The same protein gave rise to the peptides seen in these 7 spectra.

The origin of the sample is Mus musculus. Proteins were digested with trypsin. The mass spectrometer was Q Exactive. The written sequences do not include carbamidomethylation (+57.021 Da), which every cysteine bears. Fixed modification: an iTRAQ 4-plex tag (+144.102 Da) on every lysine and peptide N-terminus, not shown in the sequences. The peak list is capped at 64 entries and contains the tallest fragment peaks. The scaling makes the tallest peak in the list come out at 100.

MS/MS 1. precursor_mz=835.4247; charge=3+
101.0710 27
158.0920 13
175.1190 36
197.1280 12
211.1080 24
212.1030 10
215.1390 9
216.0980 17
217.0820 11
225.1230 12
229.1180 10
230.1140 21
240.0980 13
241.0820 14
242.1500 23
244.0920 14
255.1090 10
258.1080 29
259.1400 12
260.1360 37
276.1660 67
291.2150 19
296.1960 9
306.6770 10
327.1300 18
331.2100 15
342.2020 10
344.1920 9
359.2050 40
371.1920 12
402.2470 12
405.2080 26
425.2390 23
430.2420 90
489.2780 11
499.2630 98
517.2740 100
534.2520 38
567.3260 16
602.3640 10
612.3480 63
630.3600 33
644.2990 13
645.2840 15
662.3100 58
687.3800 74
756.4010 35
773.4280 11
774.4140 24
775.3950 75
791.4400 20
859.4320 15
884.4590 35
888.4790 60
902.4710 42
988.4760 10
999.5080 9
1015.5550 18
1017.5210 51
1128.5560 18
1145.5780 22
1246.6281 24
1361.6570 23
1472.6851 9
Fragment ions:
- b4, 517.2740
- b4-H2O, 499.2630
- b3, 430.2420
- y6, 775.3950
- b6, 687.3800
- y2, 276.1660
- b5-H2O, 612.3480
- y7, 888.4790
- y5, 662.3100
- y8, 1017.5210
- b8, 902.4710
- b2, 359.2050
- y4, 534.2520
- b1, 260.1360
- y1, 175.1190
- b8-H2O, 884.4590
- b7-H2O, 756.4010
- b5, 630.3600
- int. QE, 258.1080
- Imm-Q, 101.0710
- y3, 405.2080
- b7, 774.4140
- y10, 1246.6281
- int. QL, 242.1500
- y11, 1361.6570
- y9, 1145.5780
- int. TQ, 230.1140
- b9, 1015.5550
- y9-NH3, 1128.5560
- int. SQ, 216.0980
- y5-NH3, 645.2840
- a2, 331.2100
- int. QD, 244.0920
- y5-H2O, 644.2990
- int. QE-H2O, 240.0980
- y1-NH3, 158.0920
- a3, 402.2470
- y2-NH3, 259.1400
- int. QEL, 371.1920
- int. DT, 217.0820
- a4, 489.2780
- a5, 602.3640
- int. TQ-H2O, 212.1030
- y8-H2O, 999.5080
- y12-NH3, 1472.6851
Peptide candidates:
  DVASLGSQLQDTQELLQEETR	99%

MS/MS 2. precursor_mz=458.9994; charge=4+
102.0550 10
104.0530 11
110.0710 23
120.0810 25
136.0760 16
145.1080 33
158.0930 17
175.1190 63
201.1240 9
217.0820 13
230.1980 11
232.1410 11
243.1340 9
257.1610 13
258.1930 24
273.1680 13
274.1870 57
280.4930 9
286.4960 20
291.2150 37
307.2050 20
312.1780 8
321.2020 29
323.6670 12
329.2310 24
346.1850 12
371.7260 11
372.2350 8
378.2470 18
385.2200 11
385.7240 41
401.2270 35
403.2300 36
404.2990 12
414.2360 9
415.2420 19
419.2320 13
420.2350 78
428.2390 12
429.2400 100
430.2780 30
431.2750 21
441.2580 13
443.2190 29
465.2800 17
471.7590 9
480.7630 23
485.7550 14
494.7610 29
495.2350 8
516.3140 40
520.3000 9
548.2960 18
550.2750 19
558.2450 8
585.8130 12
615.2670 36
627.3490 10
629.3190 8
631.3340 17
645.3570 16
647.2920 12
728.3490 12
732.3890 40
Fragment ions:
- b5++, 429.2400
- b5-H2O++, 420.2350
- y1, 175.1190
- y2, 274.1870
- b4++, 385.7240
- y6, 732.3890
- y4, 516.3140
- y3, 403.2300
- intact tag, 145.1080
- b3++, 321.2020
- b6++, 494.7610
- Imm-H, 110.0710
- b5+++, 286.4960
- y1-NH3, 158.0930
- y5, 645.3570
- b6-H2O++, 485.7550
- y2-NH3, 257.1610
- int. ES, 217.0820
- b8-H2O++, 585.8130
- Imm-M, 104.0530
- y3-H2O, 385.2200
- b1, 232.1410
- Imm-E, 102.0550
- y5-H2O, 627.3490
- y7-H2O++, 414.2360
- int. EL, 243.1340
- int. IS, 201.1240
Peptide candidates:
  SKHESMISELEVR	99%

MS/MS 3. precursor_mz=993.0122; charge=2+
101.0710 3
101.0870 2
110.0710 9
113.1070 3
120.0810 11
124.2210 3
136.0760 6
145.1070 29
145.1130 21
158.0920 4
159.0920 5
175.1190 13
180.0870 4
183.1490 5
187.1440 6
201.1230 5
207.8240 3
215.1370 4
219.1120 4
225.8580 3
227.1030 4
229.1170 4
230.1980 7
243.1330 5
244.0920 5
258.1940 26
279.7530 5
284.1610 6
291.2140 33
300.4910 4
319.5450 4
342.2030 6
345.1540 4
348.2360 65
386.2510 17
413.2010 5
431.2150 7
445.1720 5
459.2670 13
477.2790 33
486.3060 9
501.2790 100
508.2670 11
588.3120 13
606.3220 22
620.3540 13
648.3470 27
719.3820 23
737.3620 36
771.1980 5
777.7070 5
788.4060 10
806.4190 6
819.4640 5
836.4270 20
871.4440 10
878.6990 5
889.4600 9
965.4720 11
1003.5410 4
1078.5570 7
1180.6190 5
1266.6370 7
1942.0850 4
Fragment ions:
- b3, 501.2790
- y2, 348.2360
- y5, 737.3620
- y3, 477.2790
- y1, 291.2140
- b4, 648.3470
- b1, 258.1940
- b5, 719.3820
- y4, 606.3220
- y6, 836.4270
- b2, 386.2510
- y3-H2O, 459.2670
- a4, 620.3540
- y4-H2O, 588.3120
- Imm-F, 120.0810
- y7, 965.4720
- b6-H2O, 788.4060
- b7-H2O, 889.4600
- y8, 1078.5570
- int. STIE, 431.2150
- a1, 230.1980
- y10, 1266.6370
- int. TI-CO, 187.1440
- int. IEV, 342.2030
- b6, 806.4190
- int. IE, 243.1330
- int. QD, 244.0920
- int. EV-CO, 201.1230
- int. EV, 229.1170
- int. FA, 219.1120
- int. TI, 215.1370
- Imm-Q, 101.0710
Peptide candidates:
  LQDFASTIEVMEEGK	99%

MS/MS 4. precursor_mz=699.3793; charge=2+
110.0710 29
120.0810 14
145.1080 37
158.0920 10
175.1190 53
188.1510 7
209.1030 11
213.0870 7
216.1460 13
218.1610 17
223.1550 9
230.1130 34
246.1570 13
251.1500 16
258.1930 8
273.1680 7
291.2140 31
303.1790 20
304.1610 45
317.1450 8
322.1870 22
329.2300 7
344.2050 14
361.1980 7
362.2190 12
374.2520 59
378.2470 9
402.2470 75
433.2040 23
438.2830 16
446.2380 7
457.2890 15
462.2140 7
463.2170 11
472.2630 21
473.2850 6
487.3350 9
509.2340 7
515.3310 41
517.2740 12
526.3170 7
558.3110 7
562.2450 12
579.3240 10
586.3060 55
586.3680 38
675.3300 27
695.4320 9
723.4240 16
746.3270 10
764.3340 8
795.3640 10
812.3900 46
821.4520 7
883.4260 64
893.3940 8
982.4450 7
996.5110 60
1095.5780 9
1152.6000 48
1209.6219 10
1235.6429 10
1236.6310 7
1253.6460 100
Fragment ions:
- b3, 402.2470
- y7, 883.4260
- y8, 996.5110
- a3, 374.2520
- y1, 175.1190
- y10, 1152.6000
- y6, 812.3900
- y2, 304.1610
- b4, 515.3310
- b5, 586.3680
- intact tag, 145.1080
- Imm-H, 110.0710
- y5, 675.3300
- y3, 433.2040
- int. LAH, 322.1870
- b2, 303.1790
- a1, 218.1610
- b6, 723.4240
- int. HL, 251.1500
- b1, 246.1570
- y4, 562.2450
- b6++, 362.2190
- int. AH, 209.1030
- y6-NH3, 795.3640
- y1-NH3, 158.0920
- a4, 487.3350
- y9, 1095.5780
- int. HL-CO, 223.1550
- a6, 695.4320
- int. HLEE, 509.2340
Peptide candidates:
  TGVLAHLEEER	99%

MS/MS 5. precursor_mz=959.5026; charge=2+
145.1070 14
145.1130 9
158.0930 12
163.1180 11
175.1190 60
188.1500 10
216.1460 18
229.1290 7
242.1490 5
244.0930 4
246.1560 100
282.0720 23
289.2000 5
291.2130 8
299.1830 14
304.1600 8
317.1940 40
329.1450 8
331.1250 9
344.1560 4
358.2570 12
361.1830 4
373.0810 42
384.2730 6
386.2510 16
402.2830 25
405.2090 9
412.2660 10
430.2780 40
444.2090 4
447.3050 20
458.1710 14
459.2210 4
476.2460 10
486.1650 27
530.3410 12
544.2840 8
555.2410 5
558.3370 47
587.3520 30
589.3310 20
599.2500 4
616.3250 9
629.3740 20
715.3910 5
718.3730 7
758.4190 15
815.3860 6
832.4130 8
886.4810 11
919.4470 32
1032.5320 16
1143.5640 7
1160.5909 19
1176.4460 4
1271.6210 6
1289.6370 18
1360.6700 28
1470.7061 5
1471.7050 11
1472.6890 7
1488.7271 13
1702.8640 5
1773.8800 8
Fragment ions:
- y1, 175.1190
- b4, 558.3370
- b3, 430.2780
- b2, 317.1940
- y8, 919.4470
- y12, 1360.6700
- a3, 402.2830
- b5, 629.3740
- y5, 589.3310
- y10, 1160.5909
- y11, 1289.6370
- b1, 216.1460
- y9, 1032.5320
- b6, 758.4190
- b2-H2O, 299.1830
- y13, 1488.7271
- y1-NH3, 158.0930
- a4, 530.3410
- b7, 886.4810
- y13-NH3, 1471.7050
- a1, 188.1500
- b3-H2O, 412.2660
- y4, 476.2460
- y3, 405.2090
- int. SNE, 331.1250
- int. QAE, 329.1450
- y2, 304.1600
- y7, 832.4130
- y10-NH3, 1143.5640
- y6, 718.3730
- y7-NH3, 815.3860
- y11-H2O, 1271.6210
- y13-H2O, 1470.7061
- int. LQ, 242.1490
- y15, 1702.8640
- a2, 289.2000
- int. NE, 244.0930
- y4-NH3, 459.2210
- int. LSNE, 444.2090
Peptide candidates:
  ATLQAEQLSNELATER	99%

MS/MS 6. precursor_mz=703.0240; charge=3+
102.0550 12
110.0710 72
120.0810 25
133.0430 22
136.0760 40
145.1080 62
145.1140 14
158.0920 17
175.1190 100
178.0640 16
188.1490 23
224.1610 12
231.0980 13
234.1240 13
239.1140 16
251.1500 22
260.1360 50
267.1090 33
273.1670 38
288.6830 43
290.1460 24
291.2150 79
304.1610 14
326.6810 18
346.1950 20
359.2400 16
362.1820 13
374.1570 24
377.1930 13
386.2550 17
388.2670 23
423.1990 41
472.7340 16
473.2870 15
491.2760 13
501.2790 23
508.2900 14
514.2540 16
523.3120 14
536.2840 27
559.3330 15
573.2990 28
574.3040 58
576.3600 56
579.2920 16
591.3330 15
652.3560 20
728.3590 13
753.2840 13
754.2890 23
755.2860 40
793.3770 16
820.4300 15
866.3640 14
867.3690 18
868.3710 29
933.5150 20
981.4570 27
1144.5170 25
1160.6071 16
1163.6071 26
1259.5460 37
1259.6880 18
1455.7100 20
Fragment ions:
- y1, 291.2150
- Imm-H, 110.0710
- intact tag, 145.1080
- y3, 576.3600
- y3++, 288.6830
- Imm-Y, 136.0760
- b1, 273.1670
- y8-H2O++, 573.2990
- y8, 1163.6071
- y10, 1455.7100
- y6, 933.5150
- b4, 652.3560
- y4++, 346.1950
- b4++, 326.6810
- b2, 386.2550
- b6++, 472.7340
- b7-H2O++, 514.2540
- y5, 820.4300
- y3-NH3, 559.3330
- b3, 523.3120
- y10++, 728.3590
- y2++, 224.1610
- Imm-E, 102.0550
Peptide candidates:
  QLHEYETELEDERK	99%

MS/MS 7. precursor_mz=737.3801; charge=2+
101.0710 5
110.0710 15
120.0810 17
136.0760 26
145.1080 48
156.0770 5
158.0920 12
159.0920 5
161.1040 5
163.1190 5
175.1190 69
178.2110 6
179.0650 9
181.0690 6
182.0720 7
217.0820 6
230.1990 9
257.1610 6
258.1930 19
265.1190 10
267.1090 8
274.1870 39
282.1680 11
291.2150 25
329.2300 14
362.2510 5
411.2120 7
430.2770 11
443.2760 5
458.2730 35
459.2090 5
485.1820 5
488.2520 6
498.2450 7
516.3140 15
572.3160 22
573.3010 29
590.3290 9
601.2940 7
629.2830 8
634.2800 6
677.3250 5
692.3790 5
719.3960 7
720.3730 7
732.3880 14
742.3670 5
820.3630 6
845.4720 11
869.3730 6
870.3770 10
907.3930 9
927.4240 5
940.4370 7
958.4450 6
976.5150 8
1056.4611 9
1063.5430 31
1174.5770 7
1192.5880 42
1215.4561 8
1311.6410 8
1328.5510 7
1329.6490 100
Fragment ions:
- y1, 175.1190
- intact tag, 145.1080
- y10, 1192.5880
- y2, 274.1870
- y9, 1063.5430
- y4, 516.3140
- Imm-H, 110.0710
- y6, 732.3880
- y1-NH3, 158.0920
- b1, 282.1680
- y7, 845.4720
- y8, 976.5150
- b4, 629.2830
- y10-H2O, 1174.5770
- b7-H2O, 940.4370
- b2, 411.2120
- b3, 498.2450
- b7, 958.4450
- y2-NH3, 257.1610
- int. SELE, 459.2090
- b5, 742.3670
Peptide candidates:
  HESMISELEVR	99%

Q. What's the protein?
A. Myosin-11 (Myh11, O08638).